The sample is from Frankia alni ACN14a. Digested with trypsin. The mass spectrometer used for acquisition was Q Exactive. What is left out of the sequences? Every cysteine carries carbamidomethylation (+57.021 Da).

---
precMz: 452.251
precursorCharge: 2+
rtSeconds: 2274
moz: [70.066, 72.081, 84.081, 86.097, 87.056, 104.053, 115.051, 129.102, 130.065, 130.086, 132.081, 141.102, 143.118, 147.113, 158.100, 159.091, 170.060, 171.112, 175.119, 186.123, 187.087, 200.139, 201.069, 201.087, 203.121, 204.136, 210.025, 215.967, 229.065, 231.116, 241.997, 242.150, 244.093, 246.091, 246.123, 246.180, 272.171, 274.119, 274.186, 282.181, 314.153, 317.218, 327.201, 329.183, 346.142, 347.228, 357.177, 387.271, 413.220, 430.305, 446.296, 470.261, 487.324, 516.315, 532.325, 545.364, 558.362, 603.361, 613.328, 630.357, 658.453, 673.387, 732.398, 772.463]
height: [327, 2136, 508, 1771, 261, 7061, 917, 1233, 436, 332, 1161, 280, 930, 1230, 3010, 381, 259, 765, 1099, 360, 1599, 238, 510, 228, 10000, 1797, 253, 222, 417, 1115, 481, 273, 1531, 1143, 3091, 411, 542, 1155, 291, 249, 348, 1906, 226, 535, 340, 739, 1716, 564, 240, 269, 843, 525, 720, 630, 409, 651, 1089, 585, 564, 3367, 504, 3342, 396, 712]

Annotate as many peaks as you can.
72.081 is V immonium, 84.081 is K-NH3 immonium, 86.097 is L/I immonium, 104.053 is M immonium, 129.102 is y1-H2O+, 130.086 is y1-NH3+, 143.118 is int GL-CO, 147.113 is y1+, 171.112 is int GL, 186.123 is y2-H2O+, 203.121 is a2+, 204.136 is y2+, 231.116 is b2+, 242.150 is int AGL, 244.093 is int DAG, 317.218 is y3+, 346.142 is b3+, 357.177 is int DAGL, 430.305 is y4+, 487.324 is y5+, 558.362 is y6+, 673.387 is y7+, 772.463 is y8+

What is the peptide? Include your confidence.
MVDAGLLGK, probability 0.99
Probably mixed in: MNIVVTVK/2 at m/z 452.27, with 246.091 is b2+, 246.180 is y2+, 347.228 is y3+, 446.296 is y4+, 545.364 is y5+, 658.453 is y6+